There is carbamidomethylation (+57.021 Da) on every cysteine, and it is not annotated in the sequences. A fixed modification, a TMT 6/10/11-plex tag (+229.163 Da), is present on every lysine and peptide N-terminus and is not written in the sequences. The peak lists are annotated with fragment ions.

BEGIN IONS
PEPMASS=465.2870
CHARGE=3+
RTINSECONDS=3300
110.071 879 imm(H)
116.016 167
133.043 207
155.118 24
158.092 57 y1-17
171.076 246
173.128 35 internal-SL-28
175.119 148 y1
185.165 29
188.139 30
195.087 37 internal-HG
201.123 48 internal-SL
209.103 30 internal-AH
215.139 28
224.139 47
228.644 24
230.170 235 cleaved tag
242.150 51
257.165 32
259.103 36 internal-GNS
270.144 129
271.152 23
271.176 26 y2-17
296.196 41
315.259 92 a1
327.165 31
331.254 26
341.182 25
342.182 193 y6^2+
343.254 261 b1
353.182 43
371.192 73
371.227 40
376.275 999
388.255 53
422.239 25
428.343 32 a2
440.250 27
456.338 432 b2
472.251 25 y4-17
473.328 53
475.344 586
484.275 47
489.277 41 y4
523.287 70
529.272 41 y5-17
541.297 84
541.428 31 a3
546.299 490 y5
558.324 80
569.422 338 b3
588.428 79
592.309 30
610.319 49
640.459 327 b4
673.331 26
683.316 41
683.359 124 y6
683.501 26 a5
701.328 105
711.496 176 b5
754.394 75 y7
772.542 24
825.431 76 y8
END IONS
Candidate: ILIAAHGNSLR (0.99)
Calculated monoisotopic mass: 1392.8404 Da; Share of listed intensity explained: 54%; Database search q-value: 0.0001; Precursor neutral mass: 1392.839 Da

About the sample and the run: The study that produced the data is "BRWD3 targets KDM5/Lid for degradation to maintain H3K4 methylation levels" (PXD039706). The material is from Drosophila melanogaster. Experimental condition: material: embryos; time: 18-24 h after egg laying; extract: anti-HA immunoprecipitation; mixed conditions: BRWD3-HA IP and Oregon-R control IP, 3 replicates each. Digestion enzyme: trypsin. Spectra were recorded on Orbitrap Fusion using HCD fragmentation.